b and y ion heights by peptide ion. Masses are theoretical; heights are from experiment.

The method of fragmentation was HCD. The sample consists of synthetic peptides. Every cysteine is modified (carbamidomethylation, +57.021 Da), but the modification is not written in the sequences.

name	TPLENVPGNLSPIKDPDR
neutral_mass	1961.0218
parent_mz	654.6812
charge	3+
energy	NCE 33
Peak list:
175.1190 <27%> = y1
199.1077 <17%> = b2
312.1918 <12%> = b3
315.6639 <2%> = y5++
387.1987 <100%> = y3
420.7323 <18%> = y7++
441.2344 <11%> = b4
464.2484 <9%> = y8++
502.2256 <12%> = y4
520.7904 <1%> = y9++
555.2773 <10%> = b5
577.8118 <3%> = y10++
606.3226 <5%> = y11++
630.3206 <14%> = y5
654.3457 <34%> = b6
654.8489 <77%> = y12++
704.3832 <9%> = y13++
743.4046 <7%> = y6
761.4046 <6%> = y14++
788.4225 <1%> = b15++
808.4199 <5%> = b8
825.9259 <9%> = y15++
840.4574 <67%> = y7
882.4680 <7%> = y16++
922.4629 <29%> = b9
927.4894 <25%> = y8
1035.5470 <2%> = b10
1040.5735 <4%> = y9
1122.5790 <1%> = b11
1211.6378 <3%> = y11
1308.6907 <19%> = y12
$$$$

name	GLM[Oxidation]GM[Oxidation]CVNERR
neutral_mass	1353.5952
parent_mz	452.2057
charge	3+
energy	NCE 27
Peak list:
166.1137 <2%> = y2++
171.1128 <15%> = b2
175.1190 <4%> = y1
287.6564 <1%> = y4++
318.1482 <4%> = b3
331.2201 <4%> = y2
337.1906 <2%> = y5++
417.2060 <5%> = y6++
490.7237 <5%> = y7++
519.2344 <72%> = y8++
592.7521 <100%> = y9++
$$$$

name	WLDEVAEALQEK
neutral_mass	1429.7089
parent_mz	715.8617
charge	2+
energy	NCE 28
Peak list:
147.1128 <5%> = y1
276.1554 <9%> = y2
300.1707 <50%> = b2
404.2140 <16%> = y3
415.1976 <20%> = b3
517.2980 <13%> = y4
544.2402 <20%> = b4
566.2800 <1%> = y10++
588.3351 <23%> = y5
622.8221 <1%> = y11++
643.3086 <11%> = b5
714.3457 <3%> = b6
717.3777 <24%> = y6
788.4149 <80%> = y7
843.3883 <2%> = b7
887.4833 <31%> = y8
914.4254 <2%> = b8
1016.5259 <18%> = y9
1027.5095 <1%> = b9
1131.5529 <100%> = y10
1155.5681 <1%> = b10
1244.6368 <18%> = y11
1284.6107 <1%> = b11
$$$$

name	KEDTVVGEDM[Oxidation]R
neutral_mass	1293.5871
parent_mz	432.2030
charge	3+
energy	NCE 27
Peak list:
175.1190 <3%> = y1
312.1263 <5%> = y5++
322.1544 <9%> = y2
361.6605 <11%> = y6++
373.1718 <11%> = b3
437.1813 <22%> = y3
474.2195 <21%> = b4
566.2239 <14%> = y4
573.2878 <80%> = b5
623.2454 <100%> = y5
672.3563 <7%> = b6
722.3138 <17%> = y6
729.3777 <3%> = b7
$$$$

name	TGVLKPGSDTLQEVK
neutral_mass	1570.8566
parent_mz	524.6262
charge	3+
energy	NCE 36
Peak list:
147.1128 <21%> = y1
159.0764 <51%> = b2
246.1812 <25%> = y2
252.1448 <1%> = y4++
258.1448 <21%> = b3
308.6869 <1%> = y5++
359.2107 <1%> = y6++
371.2289 <3%> = b4
375.2238 <8%> = y3
428.2322 <1%> = b9++
478.7560 <1%> = b10++
499.3239 <1%> = b5
503.2824 <20%> = y4
537.2773 <42%> = y10++
596.3766 <1%> = b6
599.3273 <1%> = b12++
601.3248 <23%> = y11++
616.3665 <15%> = y5
657.8668 <2%> = y12++
707.4010 <1%> = y13++
717.4141 <16%> = y6
735.9117 <6%> = y14++
740.4301 <1%> = b8
832.4411 <5%> = y7
855.4570 <4%> = b9
919.4731 <7%> = y8
976.4946 <17%> = y9
1073.5474 <100%> = y10
1197.6473 <1%> = b12
1201.6423 <3%> = y11
1314.7263 <1%> = y12
$$$$

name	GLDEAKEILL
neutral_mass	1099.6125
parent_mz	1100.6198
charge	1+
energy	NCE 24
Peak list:
286.1397 <1%> = b3
415.1823 <2%> = b4
486.2195 <10%> = b5
614.3144 <10%> = b6
615.4076 <7%> = y5
686.4447 <4%> = y6
743.3570 <35%> = b7
815.4873 <5%> = y7
856.4411 <100%> = b8
930.5142 <2%> = y8
969.5251 <100%> = b9
$$$$

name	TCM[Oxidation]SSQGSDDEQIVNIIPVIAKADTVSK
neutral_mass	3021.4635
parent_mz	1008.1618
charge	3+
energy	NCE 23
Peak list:
147.1128 <10%> = y1
234.1448 <7%> = y2
262.0856 <22%> = b2
409.1210 <7%> = b3
496.1530 <9%> = b4
564.8348 <66%> = y11++
621.3768 <12%> = y12++
711.2437 <22%> = b6
1128.1101 <12%> = y21++
1128.6624 <100%> = y11
1156.6208 <33%> = y22++
1220.6501 <16%> = y23++
1241.7463 <10%> = y12
1264.1661 <16%> = y24++
1307.6821 <28%> = y25++
1381.1998 <17%> = y26++
$$$$

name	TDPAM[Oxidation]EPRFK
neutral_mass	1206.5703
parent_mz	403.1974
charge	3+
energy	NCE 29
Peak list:
147.1128 <5%> = y1
217.0819 <50%> = b2
274.1712 <20%> = y4++
294.1812 <3%> = y2
412.2102 <13%> = y6++
447.7287 <31%> = y7++
450.2823 <1%> = y3
496.2551 <100%> = y8++
547.3351 <62%> = y4
553.7686 <4%> = y9++
676.3777 <22%> = y5
823.4131 <31%> = y6
894.4502 <33%> = y7
$$$$

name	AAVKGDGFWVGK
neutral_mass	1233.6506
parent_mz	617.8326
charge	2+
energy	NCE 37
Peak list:
143.0815 <22%> = b2
147.1128 <24%> = y1
204.1343 <100%> = y2
242.1499 <5%> = b3
303.2027 <43%> = y3
347.1896 <1%> = y6++
370.2449 <2%> = b4
427.2664 <4%> = b5
466.7349 <1%> = b9++
489.2820 <17%> = y4
497.2613 <15%> = y9++
542.2933 <5%> = b6
546.7955 <2%> = y10++
599.3148 <4%> = b7
636.3504 <3%> = y5
693.3719 <12%> = y6
746.3832 <18%> = b8
808.3988 <5%> = y7
865.4203 <36%> = y8
932.4625 <7%> = b9
993.5153 <15%> = y9
1031.5309 <1%> = b10
1092.5836 <2%> = y10
$$$$